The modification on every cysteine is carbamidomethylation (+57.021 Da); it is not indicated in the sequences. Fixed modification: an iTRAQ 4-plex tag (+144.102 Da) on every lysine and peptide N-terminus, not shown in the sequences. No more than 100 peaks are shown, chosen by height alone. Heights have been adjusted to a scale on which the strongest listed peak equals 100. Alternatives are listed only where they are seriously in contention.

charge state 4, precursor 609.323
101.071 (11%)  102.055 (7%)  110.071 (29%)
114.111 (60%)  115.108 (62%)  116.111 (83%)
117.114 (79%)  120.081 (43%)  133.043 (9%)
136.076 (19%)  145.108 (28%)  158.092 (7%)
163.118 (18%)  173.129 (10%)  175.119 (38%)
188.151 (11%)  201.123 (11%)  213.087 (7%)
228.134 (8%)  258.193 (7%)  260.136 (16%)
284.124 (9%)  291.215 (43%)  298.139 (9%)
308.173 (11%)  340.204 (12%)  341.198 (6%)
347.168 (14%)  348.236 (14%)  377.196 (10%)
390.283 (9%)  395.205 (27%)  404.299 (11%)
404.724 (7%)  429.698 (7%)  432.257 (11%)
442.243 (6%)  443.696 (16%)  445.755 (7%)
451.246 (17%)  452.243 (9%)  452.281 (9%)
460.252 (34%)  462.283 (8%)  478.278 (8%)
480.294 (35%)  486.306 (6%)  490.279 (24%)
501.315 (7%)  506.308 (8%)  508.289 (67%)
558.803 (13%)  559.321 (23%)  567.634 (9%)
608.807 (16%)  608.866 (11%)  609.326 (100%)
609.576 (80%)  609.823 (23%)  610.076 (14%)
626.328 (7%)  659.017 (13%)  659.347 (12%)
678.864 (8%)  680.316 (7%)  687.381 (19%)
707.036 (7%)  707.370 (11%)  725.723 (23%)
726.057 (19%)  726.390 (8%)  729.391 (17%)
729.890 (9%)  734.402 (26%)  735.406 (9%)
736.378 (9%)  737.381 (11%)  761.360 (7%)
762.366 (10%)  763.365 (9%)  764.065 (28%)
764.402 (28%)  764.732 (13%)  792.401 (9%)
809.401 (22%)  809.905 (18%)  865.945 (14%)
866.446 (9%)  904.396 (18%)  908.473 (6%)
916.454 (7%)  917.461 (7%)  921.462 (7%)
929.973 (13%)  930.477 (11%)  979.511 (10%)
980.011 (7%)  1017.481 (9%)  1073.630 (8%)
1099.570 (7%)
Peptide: DSIVQLCTTRPERPMAFLR (prob. 0.99)
Modified residues: only the fixed ones
Molecular formula: C102[13C]3H176N31[15N]O30S2
Calculated mass: 2433.2743 Da
Backbone bonds with an ion: 10 of 18
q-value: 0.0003
Observed mass: 2433.263 Da
Residues the ladder does not order: L6-R10, P11-E12, P14-M15, A16-L18
Peak annotations: 101.071 is Imm-Q, 102.055 is Imm-E, 114.111 is tag reporter, 115.108 is tag reporter, 116.111 is tag reporter, 117.114 is tag reporter, 120.081 is Imm-F, 133.043 is Imm-C(cam), 145.108 is intact tag, 158.092 is y(1)-NH3+, 175.119 is y(1)+, 260.136 is b(1)+, 347.168 is b(2)+, 432.257 is a(3)+, 442.243 is b(3)-H2O+, 445.755 is y(7)++, 460.252 is b(3)+, 506.308 is y(4)+, 558.803 is y(9)++, 559.321 is b(4)+, 567.634 is b(13)+++, 609.326 is precursor++++, 609.576 is precursor++++ isotope, 609.823 is precursor++++ 2nd isotope, 610.076 is precursor++++ 3rd isotope, 659.017 is y(16)+++, 659.347 is y(16)+++ isotope, 678.864 is y(11)-NH3++, 687.381 is b(5)+, 725.723 is y(18)+++, 726.057 is y(18)+++ isotope, 726.390 is y(18)+++ 2nd isotope, 729.391 is y(12)-NH3++, 729.890 is y(12)-NH3++ isotope, 734.402 is y(6)+, 735.406 is y(6)+ isotope, 809.401 is y(13)-NH3++, 809.905 is y(13)-NH3++ isotope, 865.945 is y(14)-NH3++, 866.446 is y(14)-NH3++ isotope, 929.973 is y(15)-NH3++, 930.477 is y(15)-NH3++ isotope, 979.511 is y(16)-NH3++, 980.011 is y(16)-NH3++ isotope, 1099.570 is y(9)-NH3+

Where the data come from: This one is from Mus musculus. Protease for the digest: trypsin. Data acquired on Q Exactive.